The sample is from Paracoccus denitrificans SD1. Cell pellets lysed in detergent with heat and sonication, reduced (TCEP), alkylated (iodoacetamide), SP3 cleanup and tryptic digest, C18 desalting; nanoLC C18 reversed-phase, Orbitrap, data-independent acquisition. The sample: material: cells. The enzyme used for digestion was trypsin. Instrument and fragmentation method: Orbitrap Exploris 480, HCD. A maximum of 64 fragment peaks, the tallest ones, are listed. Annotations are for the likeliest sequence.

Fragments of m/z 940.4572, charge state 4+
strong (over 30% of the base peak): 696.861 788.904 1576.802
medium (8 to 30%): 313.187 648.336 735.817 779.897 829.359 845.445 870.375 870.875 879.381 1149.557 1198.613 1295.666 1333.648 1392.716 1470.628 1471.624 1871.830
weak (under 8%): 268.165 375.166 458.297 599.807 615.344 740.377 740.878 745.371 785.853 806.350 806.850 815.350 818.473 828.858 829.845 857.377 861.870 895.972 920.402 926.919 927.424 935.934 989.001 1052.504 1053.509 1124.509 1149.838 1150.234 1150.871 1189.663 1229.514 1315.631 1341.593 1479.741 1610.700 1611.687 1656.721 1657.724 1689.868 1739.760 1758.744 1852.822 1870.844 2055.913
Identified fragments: y4 at 458.297 | y10 at 1198.613 | y10++ at 599.807 | y11 +P at 1295.666 | y11++ at 648.336 | y12 +P at 1392.716 | y12++ at 696.861 | y13 +S at 1479.741 | y13++ at 740.377 | y14 +P at 1576.802 | y14++ at 788.904 | y15 +L at 1689.868 | y15++ at 845.445 | y16++ +T at 895.972 | y17++ +W at 989.001 | y29+++ at 1149.557 | b3 +VNV at 313.187 | y14-H2O++ at 779.897 | int PNY at 375.166 | y13++ isotope at 740.878
Suggested sequence: VNVPNYWNEHADTLEWTLPSPPPEHTFETLPK (prob. 90%)
Modifications: none
Calculated monoisotopic mass: 3757.8053 Da
Error: -1.5 ppm
Precursor neutral mass: 3757.800 Da
Order taken from the database: V1-V3, P4-E15, P23-E28, T29-K32